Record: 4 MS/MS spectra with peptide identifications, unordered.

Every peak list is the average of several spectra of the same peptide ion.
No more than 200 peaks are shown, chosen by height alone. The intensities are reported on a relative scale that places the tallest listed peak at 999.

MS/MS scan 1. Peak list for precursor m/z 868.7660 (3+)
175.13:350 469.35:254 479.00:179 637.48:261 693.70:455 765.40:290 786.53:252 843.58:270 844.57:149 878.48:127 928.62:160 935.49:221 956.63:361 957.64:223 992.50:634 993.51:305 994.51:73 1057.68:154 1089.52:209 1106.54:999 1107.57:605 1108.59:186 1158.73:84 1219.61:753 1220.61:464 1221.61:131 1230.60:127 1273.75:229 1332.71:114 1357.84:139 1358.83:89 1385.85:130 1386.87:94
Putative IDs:
- AAGRLPGYGLTTNIINGGLEC[Carbamidomethyl]GEDR [high]
Order taken from the database: A1-L5, P6-Y8, E20-D24
Peak annotations: 175.13 is y1; 469.35 is b5; 479.00 is b10^2; 693.70 is b14^2; 765.40 is y6; 786.53 is b8; 843.58 is b9; 844.57 is b9+i; 878.48 is y7; 928.62 is a10; 935.49 is y8; 956.63 is b10; 957.64 is b10+i; 992.50 is y9; 993.51 is y9+i; 1057.68 is b11; 1089.52 is y10-NH3; 1106.54 is y10; 1107.57 is y10+i; 1158.73 is b12; 1219.61 is y11; 1220.61 is y11+i; 1332.71 is y12; 1357.84 is a14; 1385.85 is b14; 1386.87 is b14+i

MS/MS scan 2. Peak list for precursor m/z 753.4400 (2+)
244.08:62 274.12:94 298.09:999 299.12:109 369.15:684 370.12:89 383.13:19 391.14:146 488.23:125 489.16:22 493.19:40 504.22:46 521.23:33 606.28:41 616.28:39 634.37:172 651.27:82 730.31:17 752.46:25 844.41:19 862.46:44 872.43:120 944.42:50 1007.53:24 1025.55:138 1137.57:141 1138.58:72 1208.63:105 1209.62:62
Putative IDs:
- [Acetyl]-ALAAIYNLFIINK [fairly high]
Order taken from the database: A1-A3, I5-L8, F9-K13
Peak annotations: 244.08 is y2-NH3; 298.09 is b3; 369.15 is b4; 370.12 is b4+i; 616.28 is y5-H2O; 634.37 is y5; 730.31 is y6-NH3; 872.43 is b8; 1007.53 is y8-NH3; 1137.57 is y9; 1138.58 is y9+i; 1208.63 is y10; 1209.62 is y10+i

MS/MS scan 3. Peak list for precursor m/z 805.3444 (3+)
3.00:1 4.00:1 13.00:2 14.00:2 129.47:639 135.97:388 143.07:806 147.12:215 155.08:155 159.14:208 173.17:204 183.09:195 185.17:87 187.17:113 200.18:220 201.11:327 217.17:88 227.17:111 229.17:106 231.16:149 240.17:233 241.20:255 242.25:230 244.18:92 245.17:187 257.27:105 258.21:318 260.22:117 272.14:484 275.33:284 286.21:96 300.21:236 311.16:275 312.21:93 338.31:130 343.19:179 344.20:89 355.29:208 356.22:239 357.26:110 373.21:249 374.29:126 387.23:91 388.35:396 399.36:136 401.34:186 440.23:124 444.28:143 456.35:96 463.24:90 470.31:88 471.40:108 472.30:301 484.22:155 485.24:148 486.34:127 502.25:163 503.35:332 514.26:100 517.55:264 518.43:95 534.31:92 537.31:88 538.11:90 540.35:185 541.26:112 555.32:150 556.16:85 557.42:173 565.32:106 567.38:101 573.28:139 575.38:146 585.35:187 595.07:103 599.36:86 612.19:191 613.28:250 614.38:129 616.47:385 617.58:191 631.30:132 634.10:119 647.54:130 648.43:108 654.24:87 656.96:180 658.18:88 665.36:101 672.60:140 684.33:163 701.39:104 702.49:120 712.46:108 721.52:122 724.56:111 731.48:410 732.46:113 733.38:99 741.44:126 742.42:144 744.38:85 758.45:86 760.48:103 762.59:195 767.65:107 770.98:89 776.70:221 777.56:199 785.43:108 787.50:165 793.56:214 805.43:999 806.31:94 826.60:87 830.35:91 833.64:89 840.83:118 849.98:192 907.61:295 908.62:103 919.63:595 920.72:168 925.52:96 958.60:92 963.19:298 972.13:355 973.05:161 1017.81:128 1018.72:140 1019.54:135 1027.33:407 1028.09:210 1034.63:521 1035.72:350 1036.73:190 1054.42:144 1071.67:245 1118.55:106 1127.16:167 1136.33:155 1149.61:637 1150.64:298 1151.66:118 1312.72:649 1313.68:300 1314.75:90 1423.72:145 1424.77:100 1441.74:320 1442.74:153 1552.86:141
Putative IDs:
- AAEAQ[Deamidated]EDEQEYDDGMDLDLKK [fairly high]
- AAEAQEDEQ[Deamidated]EYDDGMDLDLKK [very low]
Too few site-determining ions to place the modification firmly.
Order taken from the database: G14-M15
Peak annotations under the best match: 135.97 is imm(Y); 143.07 is b2; 147.12 is y1; 244.18 is a3; 257.27 is y2-H2O; 258.21 is y2-NH3; 272.14 is b3; 275.33 is y2; 343.19 is b4; 388.35 is y3; 444.28 is a5; 472.30 is b5; 503.35 is y4; 573.28 is a6; 575.38 is y10^2; 616.47 is y5; 617.58 is y5+i; 656.96 is y11^2; 721.52 is y12^2; 731.48 is y6; 732.46 is y6+i; 785.43 is y13^2; 849.98 is y14^2; 907.61 is y15^2; 919.63 is y8; 920.72 is y8+i; 972.13 is y16^2; 1034.63 is y9; 1035.72 is y9+i; 1149.61 is y10; 1150.64 is y10+i; 1312.72 is y11; 1313.68 is y11+i; 1441.74 is y12; 1442.74 is y12+i

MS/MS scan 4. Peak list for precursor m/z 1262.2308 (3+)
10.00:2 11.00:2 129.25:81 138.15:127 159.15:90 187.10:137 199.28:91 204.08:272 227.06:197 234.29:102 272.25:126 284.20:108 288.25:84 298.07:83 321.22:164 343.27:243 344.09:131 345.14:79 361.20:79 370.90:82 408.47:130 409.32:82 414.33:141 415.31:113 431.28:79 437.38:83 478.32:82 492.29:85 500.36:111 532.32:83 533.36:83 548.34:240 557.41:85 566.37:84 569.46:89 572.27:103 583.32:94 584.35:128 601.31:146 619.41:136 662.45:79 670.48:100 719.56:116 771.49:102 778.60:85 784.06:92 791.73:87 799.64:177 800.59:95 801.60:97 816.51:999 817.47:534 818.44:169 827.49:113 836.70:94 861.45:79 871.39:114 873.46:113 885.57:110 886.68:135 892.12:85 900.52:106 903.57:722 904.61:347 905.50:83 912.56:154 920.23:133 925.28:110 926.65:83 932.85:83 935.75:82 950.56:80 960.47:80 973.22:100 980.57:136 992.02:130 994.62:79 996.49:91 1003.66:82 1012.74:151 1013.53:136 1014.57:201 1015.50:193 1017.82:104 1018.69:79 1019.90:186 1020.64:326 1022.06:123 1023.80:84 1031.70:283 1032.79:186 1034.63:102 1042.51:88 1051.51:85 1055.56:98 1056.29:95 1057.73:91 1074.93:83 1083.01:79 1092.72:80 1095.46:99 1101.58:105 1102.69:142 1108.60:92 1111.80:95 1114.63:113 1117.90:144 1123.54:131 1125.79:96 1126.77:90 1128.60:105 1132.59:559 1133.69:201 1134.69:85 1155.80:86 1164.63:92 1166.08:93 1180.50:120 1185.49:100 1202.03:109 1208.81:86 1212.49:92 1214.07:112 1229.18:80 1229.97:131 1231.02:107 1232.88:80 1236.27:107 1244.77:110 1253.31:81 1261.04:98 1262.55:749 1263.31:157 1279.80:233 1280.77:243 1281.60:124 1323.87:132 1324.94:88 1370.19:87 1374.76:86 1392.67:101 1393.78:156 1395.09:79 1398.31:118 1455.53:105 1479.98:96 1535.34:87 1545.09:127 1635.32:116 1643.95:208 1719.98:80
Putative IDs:
- ADSPEPTFFSGNHNVQSENC[Carbamidomethyl]SSLFTQSPGNNLSSK [fairly high]
Order taken from the database: A1-D2, S3-E5, P6-E18, N19-S22, N31-L32, S34-K35
Peak annotations: 159.15 is a2; 187.10 is b2; 234.29 is y2; 321.22 is y3; 343.27 is a4; 500.36 is b5; 548.34 is y5; 662.45 is y6; 719.56 is y7; 816.51 is y8; 817.47 is y8+i; 885.57 is y9-H2O; 903.57 is y9; 904.61 is y9+i; 973.22 is b18^2; 1014.57 is y10-NH3; 1031.70 is y10; 1032.79 is y10+i; 1051.51 is a10; 1108.60 is a11; 1114.63 is y11-H2O; 1132.59 is y11; 1133.69 is y11+i; 1279.80 is y12; 1374.76 is y13-H2O; 1392.67 is y13

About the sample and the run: This sample is of Zea mays origin. Note that fragmentation was by HCD. Low-resolution MS/MS; allow 0.5 m/z on fragment masses.